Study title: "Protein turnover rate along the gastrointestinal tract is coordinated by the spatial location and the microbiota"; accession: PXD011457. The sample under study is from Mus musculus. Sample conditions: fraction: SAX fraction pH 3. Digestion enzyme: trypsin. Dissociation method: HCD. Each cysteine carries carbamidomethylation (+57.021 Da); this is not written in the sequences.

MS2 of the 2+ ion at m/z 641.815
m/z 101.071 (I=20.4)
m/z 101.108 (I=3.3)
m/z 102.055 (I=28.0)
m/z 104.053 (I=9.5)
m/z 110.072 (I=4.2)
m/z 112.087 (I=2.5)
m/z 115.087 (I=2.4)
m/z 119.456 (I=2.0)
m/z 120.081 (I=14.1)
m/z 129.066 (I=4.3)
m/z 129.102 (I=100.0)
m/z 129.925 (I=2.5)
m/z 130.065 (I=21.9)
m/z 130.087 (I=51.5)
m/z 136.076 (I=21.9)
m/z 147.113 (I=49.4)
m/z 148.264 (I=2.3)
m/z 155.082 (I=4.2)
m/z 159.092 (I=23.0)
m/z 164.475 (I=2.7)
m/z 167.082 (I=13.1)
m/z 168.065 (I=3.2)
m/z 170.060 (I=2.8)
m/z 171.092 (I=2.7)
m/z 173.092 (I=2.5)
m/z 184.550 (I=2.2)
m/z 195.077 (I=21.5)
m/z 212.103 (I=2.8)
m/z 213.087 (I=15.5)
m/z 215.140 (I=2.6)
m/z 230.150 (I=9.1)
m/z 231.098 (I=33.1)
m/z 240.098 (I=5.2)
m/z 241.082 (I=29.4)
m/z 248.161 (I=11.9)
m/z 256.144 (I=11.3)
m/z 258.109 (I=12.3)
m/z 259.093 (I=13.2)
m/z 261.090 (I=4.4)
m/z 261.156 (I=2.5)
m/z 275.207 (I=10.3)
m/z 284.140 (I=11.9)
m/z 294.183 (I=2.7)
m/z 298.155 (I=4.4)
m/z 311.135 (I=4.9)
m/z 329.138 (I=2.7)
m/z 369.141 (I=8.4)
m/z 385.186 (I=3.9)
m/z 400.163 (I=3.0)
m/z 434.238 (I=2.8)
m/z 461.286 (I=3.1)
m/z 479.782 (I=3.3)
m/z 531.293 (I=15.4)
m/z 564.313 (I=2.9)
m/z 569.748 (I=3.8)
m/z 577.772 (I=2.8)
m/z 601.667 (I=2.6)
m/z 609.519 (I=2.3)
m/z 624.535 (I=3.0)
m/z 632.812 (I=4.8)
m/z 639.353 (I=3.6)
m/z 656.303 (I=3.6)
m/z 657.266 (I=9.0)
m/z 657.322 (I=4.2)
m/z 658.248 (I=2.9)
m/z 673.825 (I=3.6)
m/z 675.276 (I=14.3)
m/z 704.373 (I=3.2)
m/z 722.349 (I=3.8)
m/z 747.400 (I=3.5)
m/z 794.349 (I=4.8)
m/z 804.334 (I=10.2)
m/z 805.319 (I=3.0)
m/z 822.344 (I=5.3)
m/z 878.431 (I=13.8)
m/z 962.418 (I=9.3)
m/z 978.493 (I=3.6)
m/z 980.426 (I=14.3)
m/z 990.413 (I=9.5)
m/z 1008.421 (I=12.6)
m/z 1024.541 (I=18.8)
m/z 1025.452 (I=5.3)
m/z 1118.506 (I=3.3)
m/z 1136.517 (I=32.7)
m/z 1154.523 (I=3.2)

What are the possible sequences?
EEMERFWKK
Estimated probability: 98%
Alternatives: nothing close

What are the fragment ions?
101.108 is imm K; 102.055 is a1; 104.053 is imm M; 112.087 is imm R-NH3; 120.081 is imm F; 129.102 is y1-H2O; 130.087 is y1-NH3; 147.113 is y1; 159.092 is imm W; 231.098 is a2; 241.082 is b2-H2O; 259.093 is b2; 261.090 is internal EM; 275.207 is y2; 329.138 is b5-H2O++; 461.286 is y3; 632.812 is parent-H2O++; 657.266 is b5-H2O; 658.248 is b5-NH3; 675.276 is b5; 794.349 is a6; 804.334 is b6-H2O; 805.319 is b6-NH3; 822.344 is b6; 980.426 is a7; 990.413 is b7-H2O; 1008.421 is b7; 1024.541 is y7; 1118.506 is b8-H2O; 1136.517 is b8

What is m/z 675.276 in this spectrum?
The peak at m/z 675.276 is assigned to b5, which represents the first 5 residues (EEMER), charge 1+.

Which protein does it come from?
Succinate dehydrogenase cytochrome b560 subunit, mitochondrial (Sdhc, Q9CZB0), residues 36 to 44.